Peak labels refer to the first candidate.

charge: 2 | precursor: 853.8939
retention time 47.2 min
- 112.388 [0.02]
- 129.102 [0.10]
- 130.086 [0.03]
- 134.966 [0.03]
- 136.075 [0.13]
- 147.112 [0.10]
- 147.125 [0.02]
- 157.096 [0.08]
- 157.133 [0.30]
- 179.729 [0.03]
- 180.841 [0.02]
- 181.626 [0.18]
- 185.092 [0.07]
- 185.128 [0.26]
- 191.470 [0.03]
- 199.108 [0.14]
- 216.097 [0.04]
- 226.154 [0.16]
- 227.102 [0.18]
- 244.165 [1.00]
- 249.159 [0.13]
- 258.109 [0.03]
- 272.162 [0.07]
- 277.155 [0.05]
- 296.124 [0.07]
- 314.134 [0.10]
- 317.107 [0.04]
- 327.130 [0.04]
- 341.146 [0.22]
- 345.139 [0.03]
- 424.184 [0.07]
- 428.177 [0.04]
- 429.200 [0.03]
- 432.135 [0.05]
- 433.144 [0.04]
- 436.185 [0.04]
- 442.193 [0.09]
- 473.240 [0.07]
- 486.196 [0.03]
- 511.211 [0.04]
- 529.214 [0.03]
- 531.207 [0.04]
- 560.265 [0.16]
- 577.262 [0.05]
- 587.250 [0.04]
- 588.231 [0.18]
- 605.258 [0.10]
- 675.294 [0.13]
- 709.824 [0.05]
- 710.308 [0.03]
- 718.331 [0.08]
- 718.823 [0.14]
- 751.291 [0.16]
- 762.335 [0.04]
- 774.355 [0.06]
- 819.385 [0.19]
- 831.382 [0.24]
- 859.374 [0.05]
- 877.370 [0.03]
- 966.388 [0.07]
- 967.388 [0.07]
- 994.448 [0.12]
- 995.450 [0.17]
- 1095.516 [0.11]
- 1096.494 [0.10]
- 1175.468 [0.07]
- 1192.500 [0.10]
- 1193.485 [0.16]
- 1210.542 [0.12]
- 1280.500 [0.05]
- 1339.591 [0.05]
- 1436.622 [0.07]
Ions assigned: y1-H2O at 129.102 | y1-NH3 at 130.086 | immonium Y at 136.075 | y1 at 147.112 | internal-GV at 157.096 | a2 at 157.133 | internal-SP at 185.092 | b2 at 185.128 | internal-PE-CO at 199.108 | internal-NT at 216.097 | y2-H2O at 226.154 | internal-PE at 227.102 | y2 at 244.165 | b3 at 272.162 | internal-SPE-H2O at 296.124 | internal-SPE at 314.134 | internal-DSGG at 317.107 | internal-GGDP at 327.130 | internal-PEN at 341.146 | internal-ENT at 345.139 | internal-SPEN at 428.177 | internal-NTYG at 436.185 | internal-PENT at 442.193 | y5 at 473.240 | y6 at 560.265 | internal-PENTY at 605.258 | y7 at 675.294 | y14^2+ at 718.331 | y8 at 774.355 | y9 at 831.382 | b8-NH3 at 859.374 | y10 at 994.448 | y12-NH3 at 1192.500
Sequence: ALSPENTYGVDSGGDPK (0.99)
Modified residues: none
Formula: C72H111N19O29
Mass error: -3.7 ppm
Bonds covered: 10 of 16
Termini: one end was not made by the enzyme
Order taken from the database: A1-L2, P4-T7, G13-D15

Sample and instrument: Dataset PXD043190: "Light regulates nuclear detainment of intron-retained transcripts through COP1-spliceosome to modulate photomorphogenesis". The sample under study is from Arabidopsis thaliana. Sample conditions: genotype: DCS2 overexpression (YFP tag); treatment: immunoprecipitation bait DCS2 (YFP tag). Enzyme: trypsin. Instrument and fragmentation method: Orbitrap Fusion, HCD.